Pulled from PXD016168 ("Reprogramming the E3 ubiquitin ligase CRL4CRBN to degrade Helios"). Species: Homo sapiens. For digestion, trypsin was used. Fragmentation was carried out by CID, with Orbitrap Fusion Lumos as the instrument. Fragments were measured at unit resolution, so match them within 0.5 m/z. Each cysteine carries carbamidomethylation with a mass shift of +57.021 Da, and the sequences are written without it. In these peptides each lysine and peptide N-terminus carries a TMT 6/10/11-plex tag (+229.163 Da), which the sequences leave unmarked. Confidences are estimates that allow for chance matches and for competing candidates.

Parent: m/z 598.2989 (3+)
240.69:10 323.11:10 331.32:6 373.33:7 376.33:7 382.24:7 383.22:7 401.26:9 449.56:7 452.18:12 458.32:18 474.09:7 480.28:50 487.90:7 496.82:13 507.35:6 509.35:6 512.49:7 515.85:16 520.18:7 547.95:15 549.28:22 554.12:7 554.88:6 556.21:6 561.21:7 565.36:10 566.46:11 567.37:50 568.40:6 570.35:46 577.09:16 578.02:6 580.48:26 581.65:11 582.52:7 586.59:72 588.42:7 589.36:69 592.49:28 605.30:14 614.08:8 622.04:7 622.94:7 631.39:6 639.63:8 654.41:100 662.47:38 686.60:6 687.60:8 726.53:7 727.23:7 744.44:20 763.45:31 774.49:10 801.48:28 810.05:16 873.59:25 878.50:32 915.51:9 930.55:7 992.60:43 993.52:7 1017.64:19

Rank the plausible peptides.
FGDLTDNFSSPHAR (secure)

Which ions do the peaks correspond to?
480.28: y4+
240.69: y4++
567.37: y5+
654.41: y6+
801.48: y7+
401.26: y7++
915.51: y8+
458.32: y8++
515.85: y9++
566.46: y10++
622.94: y11++
549.28: b3+
662.47: b4+
763.45: b5+
878.50: b6+
992.60: b7+
496.82: b7++
570.35: b8++
774.49: b12++
810.05: b13++
487.90: b7-H2O++
614.08: b9++ or y11-H2O++
592.49: p-H2O+++
568.40: y5+ iso1
993.52: b7+ iso1

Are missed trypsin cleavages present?
The peptide contains none.

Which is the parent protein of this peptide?
Double-stranded RNA-specific editase 1 (ADARB1, P78563), residues 335 to 348.

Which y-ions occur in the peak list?
y4, y5, y6, y7, y8, y9, y10 and y11.